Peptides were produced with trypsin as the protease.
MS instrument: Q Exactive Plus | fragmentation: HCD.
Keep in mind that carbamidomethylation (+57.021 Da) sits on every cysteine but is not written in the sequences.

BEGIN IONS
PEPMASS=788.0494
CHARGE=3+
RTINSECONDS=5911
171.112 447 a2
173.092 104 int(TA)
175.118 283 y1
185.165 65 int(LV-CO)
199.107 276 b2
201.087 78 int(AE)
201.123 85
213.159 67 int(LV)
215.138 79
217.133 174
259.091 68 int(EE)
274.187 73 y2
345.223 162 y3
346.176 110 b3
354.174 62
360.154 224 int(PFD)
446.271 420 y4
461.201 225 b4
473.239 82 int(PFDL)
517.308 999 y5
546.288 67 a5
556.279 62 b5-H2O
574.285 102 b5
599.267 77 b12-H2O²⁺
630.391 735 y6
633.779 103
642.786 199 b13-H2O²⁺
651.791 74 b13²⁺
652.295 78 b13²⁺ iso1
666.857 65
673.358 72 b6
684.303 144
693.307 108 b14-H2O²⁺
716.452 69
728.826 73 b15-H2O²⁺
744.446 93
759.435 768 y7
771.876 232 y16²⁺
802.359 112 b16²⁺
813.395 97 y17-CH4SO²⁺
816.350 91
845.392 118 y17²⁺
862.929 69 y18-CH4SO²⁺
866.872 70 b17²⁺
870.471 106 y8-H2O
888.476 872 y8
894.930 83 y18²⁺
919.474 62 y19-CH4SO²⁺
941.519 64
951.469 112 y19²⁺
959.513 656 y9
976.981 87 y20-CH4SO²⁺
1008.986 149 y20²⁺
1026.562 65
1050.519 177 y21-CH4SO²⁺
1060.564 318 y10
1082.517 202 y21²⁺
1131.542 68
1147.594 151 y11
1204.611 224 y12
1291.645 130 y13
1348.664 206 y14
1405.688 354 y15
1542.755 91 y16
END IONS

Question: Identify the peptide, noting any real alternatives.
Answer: TPFDLVM[+15.9949]HGGSGSTAEEIATAVR 0.99

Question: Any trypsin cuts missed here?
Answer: No.

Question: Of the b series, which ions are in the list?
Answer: b2, b3, b4, b5, b6, b13, b16 and b17.